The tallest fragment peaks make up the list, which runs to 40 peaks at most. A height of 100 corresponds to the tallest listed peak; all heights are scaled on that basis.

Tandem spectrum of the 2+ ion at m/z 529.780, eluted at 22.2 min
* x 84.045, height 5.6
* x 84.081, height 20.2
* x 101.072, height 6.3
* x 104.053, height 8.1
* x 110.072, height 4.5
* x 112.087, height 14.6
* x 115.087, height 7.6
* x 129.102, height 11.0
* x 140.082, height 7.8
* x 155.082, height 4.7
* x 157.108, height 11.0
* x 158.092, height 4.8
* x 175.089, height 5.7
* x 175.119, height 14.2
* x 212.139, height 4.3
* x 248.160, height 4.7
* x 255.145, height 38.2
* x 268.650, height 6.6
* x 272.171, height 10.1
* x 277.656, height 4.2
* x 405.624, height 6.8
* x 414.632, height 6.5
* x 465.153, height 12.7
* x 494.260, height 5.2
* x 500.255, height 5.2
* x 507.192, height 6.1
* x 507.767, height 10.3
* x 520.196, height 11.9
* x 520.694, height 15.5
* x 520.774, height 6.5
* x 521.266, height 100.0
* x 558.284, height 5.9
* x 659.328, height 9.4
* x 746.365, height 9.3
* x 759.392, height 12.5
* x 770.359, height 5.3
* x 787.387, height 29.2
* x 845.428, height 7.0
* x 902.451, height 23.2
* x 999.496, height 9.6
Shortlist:
1. RGVAC[Propionamide]TQPR (0.70)
2. another sequence or form (0.30)
Assignments:
* x 84.045, height 5.6, ann imm Q-NH3
* x 84.081, height 20.2, ann none
* x 101.072, height 6.3, ann imm Q
* x 104.053, height 8.1, ann none
* x 110.072, height 4.5, ann none
* x 112.087, height 14.6, ann imm R-NH3
* x 115.087, height 7.6, ann none
* x 129.102, height 11.0, ann none
* x 140.082, height 7.8, ann none
* x 155.082, height 4.7, ann none
* x 157.108, height 11.0, ann y1-H2O
* x 158.092, height 4.8, ann y1-NH3
* x 175.089, height 5.7, ann none
* x 175.119, height 14.2, ann y1
* x 212.139, height 4.3, ann none
* x 248.160, height 4.7, ann none
* x 255.145, height 38.2, ann y2-NH3
* x 268.650, height 6.6, ann none
* x 272.171, height 10.1, ann y2
* x 277.656, height 4.2, ann none
* x 405.624, height 6.8, ann none
* x 414.632, height 6.5, ann none
* x 465.153, height 12.7, ann none
* x 494.260, height 5.2, ann none
* x 500.255, height 5.2, ann none
* x 507.192, height 6.1, ann none
* x 507.767, height 10.3, ann none
* x 520.196, height 11.9, ann none
* x 520.694, height 15.5, ann none
* x 520.774, height 6.5, ann precursor-H2O++
* x 521.266, height 100.0, ann precursor-NH3++
* x 558.284, height 5.9, ann b5
* x 659.328, height 9.4, ann b6
* x 746.365, height 9.3, ann y6
* x 759.392, height 12.5, ann a7
* x 770.359, height 5.3, ann b7-NH3
* x 787.387, height 29.2, ann b7
* x 845.428, height 7.0, ann y7
* x 902.451, height 23.2, ann y8
* x 999.496, height 9.6, ann none

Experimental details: The material is from Mus musculus. Conditions of this sample: strain: Pkd1 flox/flox; Pax8rtTA; TetOCre; material: primary kidney cell culture; extract: anti-Anks3 immunoprecipitate, 75 kDa gel band. Proteins were proteolysed with trypsin. The mass spectrometer used for acquisition was Q Exactive Plus.